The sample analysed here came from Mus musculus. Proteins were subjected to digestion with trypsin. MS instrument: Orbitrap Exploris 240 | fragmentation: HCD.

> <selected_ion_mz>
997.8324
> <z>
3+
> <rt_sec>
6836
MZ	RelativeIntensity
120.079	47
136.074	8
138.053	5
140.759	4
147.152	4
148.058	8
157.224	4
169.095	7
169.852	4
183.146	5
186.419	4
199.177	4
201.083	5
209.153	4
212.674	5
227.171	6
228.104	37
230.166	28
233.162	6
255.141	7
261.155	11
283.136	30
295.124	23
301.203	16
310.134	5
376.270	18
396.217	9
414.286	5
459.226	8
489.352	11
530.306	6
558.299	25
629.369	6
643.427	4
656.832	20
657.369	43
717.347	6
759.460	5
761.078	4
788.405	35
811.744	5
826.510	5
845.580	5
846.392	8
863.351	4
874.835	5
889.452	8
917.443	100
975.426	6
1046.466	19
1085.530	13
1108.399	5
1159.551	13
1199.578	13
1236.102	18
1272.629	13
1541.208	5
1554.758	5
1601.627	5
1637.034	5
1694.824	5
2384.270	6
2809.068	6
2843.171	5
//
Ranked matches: {"[+229.1629]-AAGEVMEPANLLAEEK[+229.1629]DEDLLFE": "90%"}
Elemental formula: C126[13C]8H213N27[15N]2O45S | Monoisotopic mass: 2990.5200 Da | Intensity explained: 63% | Bonds covered: 10 of 22 | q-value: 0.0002 | Protein: V-type proton ATPase subunit D (Atp6v1d, P57746) | Position in protein: 225-247 | Species: Mus musculus | Neutral mass: 2990.475 Da
What each peak is:
ion	m/z
b7	917.443
immonium F	120.079
b5	657.369
b6	788.405
int. PAN	283.136
whole tag	230.166
b4	558.299
y2	295.124
b19^2	1236.102
b1	301.203
b9	1085.530
y18-NH3^2	1159.551
b10	1199.578
int. LF	261.155
int. PANL	396.217
y1	148.058
a7	889.452
int. PA	169.095
a4	530.306
int. LL	227.171
int. LF-CO	233.162
a5	629.369
int. K[+229.1629]DED	717.347
int. AE	201.083
int. LL-CO	199.177